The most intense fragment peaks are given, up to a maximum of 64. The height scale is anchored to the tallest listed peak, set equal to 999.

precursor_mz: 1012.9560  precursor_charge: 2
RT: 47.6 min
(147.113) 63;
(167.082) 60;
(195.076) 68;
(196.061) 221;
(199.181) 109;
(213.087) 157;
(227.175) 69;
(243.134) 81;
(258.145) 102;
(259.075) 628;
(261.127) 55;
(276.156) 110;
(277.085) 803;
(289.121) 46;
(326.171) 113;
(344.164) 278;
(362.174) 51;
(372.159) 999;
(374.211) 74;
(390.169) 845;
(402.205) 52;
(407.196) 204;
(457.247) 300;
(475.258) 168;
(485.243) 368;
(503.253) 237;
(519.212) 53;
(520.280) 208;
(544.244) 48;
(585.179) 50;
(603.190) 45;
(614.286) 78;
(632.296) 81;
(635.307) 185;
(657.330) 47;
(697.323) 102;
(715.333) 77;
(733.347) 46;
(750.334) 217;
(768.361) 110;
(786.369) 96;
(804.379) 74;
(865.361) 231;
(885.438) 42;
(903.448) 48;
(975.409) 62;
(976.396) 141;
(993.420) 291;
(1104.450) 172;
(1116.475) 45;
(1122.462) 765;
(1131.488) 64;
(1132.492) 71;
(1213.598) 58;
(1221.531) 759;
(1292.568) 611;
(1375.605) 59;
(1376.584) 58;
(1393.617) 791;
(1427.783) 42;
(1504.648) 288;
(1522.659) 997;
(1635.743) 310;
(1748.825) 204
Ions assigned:
mz,ion
372.159,b3-H2O
1522.659,y13
390.169,b3
277.085,b2
1393.617,y12
1122.462,y9
1221.531,y10
259.075,b2-H2O
1292.568,y11
485.243,b4-H2O
1635.743,y14
993.420,y8
1504.648,y13-H2O
503.253,b4
865.361,y7
750.334,y6
520.280,y4
1748.825,y15
407.196,y3
635.307,y5
1104.450,y9-H2O
475.258,a4
213.087,b2-CH4SO
976.396,y8-NH3
326.171,b3-CH4SO
276.156,y2
199.181,int LI-CO
258.145,y2-H2O
786.369,b7-H2O
632.296,b5
243.134,int IE
614.286,b5-H2O
715.333,b6-H2O
374.211,int M(ox)LI
804.379,b7
227.175,int LI
147.113,y1
975.409,y8-H2O
1375.605,y12-H2O
1376.584,y12-NH3
261.127,int M(ox)L
362.174,a3
903.448,b8
733.347,b6
885.438,b8-H2O
Putative peptide: EM(ox)LIETAVEQDDDLMEK (high)
PTMs: oxidation on M2
Calculated mass: 2023.8966 Da
Explained intensity: 87%
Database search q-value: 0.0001
Species: Synechocystis sp.
Neutral mass: 2023.897 Da
Stretches of unproven order: E1-M2

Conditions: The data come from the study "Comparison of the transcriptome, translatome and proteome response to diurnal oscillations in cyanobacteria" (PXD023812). Source organism: Synechocystis sp. PCC 6803 substr. GT-I. Recorded for this sample: strain: PCC 6803 substrain GT-I; material: cells; medium: BG-11; setting: turbidostat photobioreactor, artificial day-night light regime, 7% CO2. Cleavage enzyme: trypsin. The mass spectrometer used was Q Exactive HF, with HCD as the fragmentation method.